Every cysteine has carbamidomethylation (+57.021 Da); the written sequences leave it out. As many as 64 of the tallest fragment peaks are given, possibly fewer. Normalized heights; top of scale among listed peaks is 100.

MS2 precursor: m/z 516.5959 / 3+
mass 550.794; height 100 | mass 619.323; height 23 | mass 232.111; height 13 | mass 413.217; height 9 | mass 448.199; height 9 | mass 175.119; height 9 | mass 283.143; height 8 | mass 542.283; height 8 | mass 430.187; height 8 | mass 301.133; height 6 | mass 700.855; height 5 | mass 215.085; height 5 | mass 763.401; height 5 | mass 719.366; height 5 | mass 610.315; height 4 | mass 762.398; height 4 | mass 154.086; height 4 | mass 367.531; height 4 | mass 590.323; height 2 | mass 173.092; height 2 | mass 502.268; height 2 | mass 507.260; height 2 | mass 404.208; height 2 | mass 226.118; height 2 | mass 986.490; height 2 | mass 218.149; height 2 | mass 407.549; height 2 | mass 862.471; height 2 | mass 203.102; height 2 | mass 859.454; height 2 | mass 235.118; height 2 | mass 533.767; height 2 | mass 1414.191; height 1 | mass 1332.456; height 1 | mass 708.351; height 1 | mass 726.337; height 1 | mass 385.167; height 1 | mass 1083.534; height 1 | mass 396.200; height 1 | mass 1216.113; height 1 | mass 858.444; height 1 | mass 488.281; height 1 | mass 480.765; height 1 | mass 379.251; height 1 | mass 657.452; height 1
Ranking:
1. FYHPQREGGTLSR | very strong, 99%
Precursor error: +1.2 ppm; Share of listed intensity explained: 74%; Backbone bonds with an ion: 7 of 12
Peaks accounted for: 175.12 y1; 590.32 y6; 719.37 y7; 502.27 y9++; 550.79 y10++; 367.53 y10+++; 619.32 y11++; 413.22 y11+++; 700.86 y12++; 448.20 b3; 858.44 y8-NH3; 542.28 y10-NH3++; 610.32 y11-H2O++; 430.19 b3-H2O; 283.14 a2; 226.12 int. PQ; 235.12 int. HP

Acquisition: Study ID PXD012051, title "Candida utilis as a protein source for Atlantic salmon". The sample comes from Salmo salar. Experimental condition: material: blood plasma. The digestion used trypsin. For these measurements the instrument was Q Exactive.